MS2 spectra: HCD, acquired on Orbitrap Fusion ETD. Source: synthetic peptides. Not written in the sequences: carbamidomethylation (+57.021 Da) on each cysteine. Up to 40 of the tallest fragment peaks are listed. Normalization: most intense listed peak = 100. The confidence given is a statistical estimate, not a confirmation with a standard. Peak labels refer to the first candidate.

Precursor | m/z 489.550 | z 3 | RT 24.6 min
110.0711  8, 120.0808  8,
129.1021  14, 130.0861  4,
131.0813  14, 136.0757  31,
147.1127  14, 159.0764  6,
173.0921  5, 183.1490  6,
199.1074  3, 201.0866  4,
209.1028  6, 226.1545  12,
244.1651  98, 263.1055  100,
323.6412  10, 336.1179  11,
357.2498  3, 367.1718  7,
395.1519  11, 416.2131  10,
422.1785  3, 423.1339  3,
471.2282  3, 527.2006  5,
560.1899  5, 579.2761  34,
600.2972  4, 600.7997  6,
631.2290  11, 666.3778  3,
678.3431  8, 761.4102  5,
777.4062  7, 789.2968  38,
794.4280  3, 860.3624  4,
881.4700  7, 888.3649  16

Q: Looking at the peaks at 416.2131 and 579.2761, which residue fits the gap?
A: The distance between the peaks is 163.0630, which fits the residue mass of tyrosine (Y), 163.0633.

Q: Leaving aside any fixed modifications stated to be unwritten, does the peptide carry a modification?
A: None.

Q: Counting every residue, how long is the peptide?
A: Its length is 13 residues.

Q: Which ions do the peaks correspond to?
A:
  147.1127 y1+ +K
  244.1651 y2+ +P
  416.2131 y4+ +GD
  579.2761 y5+ +Y
  678.3431 y6+ +V
  159.0764 b2+ +SA
  367.1718 b4+ +AH
  527.2006 b5+ +C
  789.2968 b7+ +FD
  395.1519 b7++
  888.3649 b8+ +V
  129.1021 y1-H2O+
  130.0861 y1-NH3+
  226.1545 y2-H2O+
  131.0813 a2+
  860.3624 a8+
  209.1028 AH internal
  263.1055 FD internal
  336.1179 YGD internal
  423.1339 CFD internal
  560.1899 HCFD internal
  110.0711 H immonium
  120.0808 F immonium
  136.0757 Y immonium

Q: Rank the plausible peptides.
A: SAAHCFDVYGDPK
Reliability: 99%
Alternative assignments: n/a

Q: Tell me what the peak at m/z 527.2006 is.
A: The peak at m/z 527.2006 is assigned to b5+, which represents the first 5 residues (SAAHC), charge 1+.

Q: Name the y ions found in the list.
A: y1, y2, y4, y5 and y6.